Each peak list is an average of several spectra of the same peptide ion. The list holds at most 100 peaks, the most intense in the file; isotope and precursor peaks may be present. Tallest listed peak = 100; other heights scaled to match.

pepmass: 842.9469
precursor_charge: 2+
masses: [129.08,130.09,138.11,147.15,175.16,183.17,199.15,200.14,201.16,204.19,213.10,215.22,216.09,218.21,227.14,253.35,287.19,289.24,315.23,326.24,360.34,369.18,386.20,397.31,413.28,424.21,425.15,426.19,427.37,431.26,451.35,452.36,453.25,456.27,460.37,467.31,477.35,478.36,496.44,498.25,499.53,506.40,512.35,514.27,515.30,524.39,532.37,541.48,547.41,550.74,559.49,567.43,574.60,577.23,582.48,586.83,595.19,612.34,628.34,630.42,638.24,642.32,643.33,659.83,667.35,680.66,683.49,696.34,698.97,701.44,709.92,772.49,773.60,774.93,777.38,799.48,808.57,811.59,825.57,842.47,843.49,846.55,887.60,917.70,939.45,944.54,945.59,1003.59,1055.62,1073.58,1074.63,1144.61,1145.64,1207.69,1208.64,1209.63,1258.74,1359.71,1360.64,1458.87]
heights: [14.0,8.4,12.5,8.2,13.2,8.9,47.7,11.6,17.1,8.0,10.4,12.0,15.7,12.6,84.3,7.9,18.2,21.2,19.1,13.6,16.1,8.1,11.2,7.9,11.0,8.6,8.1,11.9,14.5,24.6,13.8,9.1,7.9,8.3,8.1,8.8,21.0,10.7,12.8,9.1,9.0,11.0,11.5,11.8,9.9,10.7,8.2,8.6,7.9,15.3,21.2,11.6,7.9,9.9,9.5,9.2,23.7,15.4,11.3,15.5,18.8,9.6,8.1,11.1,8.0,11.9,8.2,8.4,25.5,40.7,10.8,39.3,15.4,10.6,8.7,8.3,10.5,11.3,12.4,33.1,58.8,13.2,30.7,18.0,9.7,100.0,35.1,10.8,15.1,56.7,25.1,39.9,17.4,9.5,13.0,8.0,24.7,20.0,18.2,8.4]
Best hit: LLVTNAEGN[Deamidated]AAAQAAAAK
ID confidence: secure, 99%
PTMs: deamidation on N9; Matched intensity: 49%; Backbone bonds with an ion: 16 of 17; Order taken from the database: none
Peak labels: 147.15 -> y1, 199.15 -> a2, 201.16 -> y2-NH3, 218.21 -> y2, 227.14 -> b2, 289.24 -> y3, 326.24 -> b3, 360.34 -> y4, 413.28 -> y5-H2O, 427.37 -> b4, 431.26 -> y5, 524.39 -> b5-NH3, 541.48 -> b5, 559.49 -> y6, 612.34 -> b6, 630.42 -> y7, 701.44 -> y8, 772.49 -> y9, 773.60 -> y9 isotope, 887.60 -> y10, 944.54 -> y11, 945.59 -> y11 isotope, 1055.62 -> b11, 1073.58 -> y12, 1074.63 -> y12 isotope, 1144.61 -> y13, 1145.64 -> y13 isotope, 1258.74 -> y14, 1359.71 -> y15, 1360.64 -> y15 isotope, 1458.87 -> y16

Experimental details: Taxonomy: Zea mays. The spectra were recorded with HCD fragmentation. Fragment tolerance: 0.5 m/z.